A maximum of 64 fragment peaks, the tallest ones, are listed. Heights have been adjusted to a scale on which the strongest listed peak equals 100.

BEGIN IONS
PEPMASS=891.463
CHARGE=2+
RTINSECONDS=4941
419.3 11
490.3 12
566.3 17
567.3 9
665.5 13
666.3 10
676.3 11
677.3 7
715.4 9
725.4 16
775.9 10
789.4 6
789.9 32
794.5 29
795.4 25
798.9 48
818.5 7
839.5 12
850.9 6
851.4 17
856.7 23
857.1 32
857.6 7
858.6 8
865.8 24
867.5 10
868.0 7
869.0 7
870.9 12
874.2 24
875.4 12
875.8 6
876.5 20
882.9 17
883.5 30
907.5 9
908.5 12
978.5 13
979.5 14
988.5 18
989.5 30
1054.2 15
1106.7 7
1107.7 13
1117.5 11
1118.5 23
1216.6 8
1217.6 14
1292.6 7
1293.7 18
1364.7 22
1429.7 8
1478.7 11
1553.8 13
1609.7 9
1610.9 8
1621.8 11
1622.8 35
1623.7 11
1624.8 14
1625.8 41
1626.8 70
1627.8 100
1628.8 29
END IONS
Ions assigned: 490.3 (y3 +REW); 676.3 (y5 +GE); 988.5 (y8 +LAQ); 1117.5 (y9 +E); 1216.6 (y10 +V); 419.3 (b1 +[TMTpro]-N); 566.3 (b2 +F); 665.5 (b3 +V); 794.5 (b4 +E); 907.5 (b5 +L); 978.5 (b6 +A); 1106.7 (b7 +Q); 1292.6 (b9 +GE); 789.4 (b11^2 +RE)
Match: [TMTpro]-NFVELAQGEREW - 90%
Formula: C74[13C]7H121N19[15N]2O24; Calculated monoisotopic mass: 1780.9069 Da; Intensity explained: 15%; Backbone bonds with an ion: 9 of 11; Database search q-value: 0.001; Protein: Peptidyl-prolyl cis-trans isomerase (KY5_4089, A0A291QC88); Protein's organism: Streptomyces formicae; Neutral mass: 1780.911 Da; Specificity: one end was not made by the enzyme; Residues the ladder does not order: G8-E9, R10-E11

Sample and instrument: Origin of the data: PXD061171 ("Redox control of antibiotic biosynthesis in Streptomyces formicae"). Biological source: Streptomyces formicae. Recorded for this sample: material: whole-cell biomass; medium: SFM agar; time: 5 days growth. The protease here was trypsin. Fragmentation was carried out by CID, with Orbitrap Eclipse as the instrument. Fragments were measured at unit resolution, so match them within 0.5 m/z.